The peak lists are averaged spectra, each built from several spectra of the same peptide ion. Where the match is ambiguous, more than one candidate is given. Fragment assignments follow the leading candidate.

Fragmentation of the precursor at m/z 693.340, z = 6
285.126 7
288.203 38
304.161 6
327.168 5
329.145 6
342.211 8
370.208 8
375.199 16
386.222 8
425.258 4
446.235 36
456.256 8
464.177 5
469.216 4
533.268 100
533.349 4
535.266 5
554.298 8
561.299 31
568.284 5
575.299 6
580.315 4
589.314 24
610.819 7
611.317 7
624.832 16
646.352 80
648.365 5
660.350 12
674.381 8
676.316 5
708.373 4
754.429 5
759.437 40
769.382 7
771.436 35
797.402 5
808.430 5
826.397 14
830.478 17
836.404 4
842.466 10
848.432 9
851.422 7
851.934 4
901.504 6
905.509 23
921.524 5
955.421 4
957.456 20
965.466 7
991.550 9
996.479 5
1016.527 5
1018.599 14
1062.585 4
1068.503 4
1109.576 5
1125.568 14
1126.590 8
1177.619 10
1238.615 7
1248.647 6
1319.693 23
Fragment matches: 288.203 y2+ +IR | 561.299 y5+ +GTD | 674.381 y6+ +I | 771.436 y7+ +P | 386.222 y7++ | 842.466 y8+ +A | 456.256 b4+ | 769.382 b7+ +PSE | 826.397 b8+ +G | 957.456 b9+ +M | 554.298 y11-H2O++
Likeliest peptide: LRGEPSEGMLC[Carbamidomethyl]SFSELGISDDHSGIIELPADAPIGTDIR
Certainty: probable, 90%
Modified residues: carbamidomethylation on C11
Formula: C177H284N48O63S2
Monoisotopic mass: 4153.9936 Da
Explained intensity: 23%
Bonds covered: 9 of 38
Protein match: Phenylalanine--tRNA ligase beta subunit (pheT, P07395)
Order not fixed by the main ion series: L1-E4, P5-E7, L10-D31, G35-D37, I38-R39

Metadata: Sampled organism(s): Escherichia coli. Fragment ions were generated by HCD.